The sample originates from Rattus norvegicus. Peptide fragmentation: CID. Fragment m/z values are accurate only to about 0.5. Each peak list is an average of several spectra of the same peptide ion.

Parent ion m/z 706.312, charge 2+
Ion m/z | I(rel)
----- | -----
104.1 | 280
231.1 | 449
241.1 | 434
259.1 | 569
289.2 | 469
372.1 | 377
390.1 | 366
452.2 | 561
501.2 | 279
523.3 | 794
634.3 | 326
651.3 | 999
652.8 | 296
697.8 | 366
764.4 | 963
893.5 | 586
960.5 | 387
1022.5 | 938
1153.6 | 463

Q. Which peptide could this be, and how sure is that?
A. EEMEELQAYNR
Match probability: 99%
Close rivals: none in contention

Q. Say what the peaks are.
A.
| m/z | ion |
|---|---|
| 289.2 | y2 |
| 452.2 | y3 |
| 523.3 | y4 |
| 651.3 | y5 |
| 764.4 | y6 |
| 893.5 | y7 |
| 1022.5 | y8 |
| 1153.6 | y9 |
| 259.1 | b2 |
| 390.1 | b3 |
| 960.5 | b8 |
| 634.3 | y5-NH3 |
| 241.1 | b2-H2O |
| 372.1 | b3-H2O |
| 501.2 | b4-H2O |
| 231.1 | a2 |
| 697.8 | precursor-H2O^2+ |
| 104.1 | immonium M |

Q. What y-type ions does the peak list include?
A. y2, y3, y4, y5, y6, y7, y8 and y9.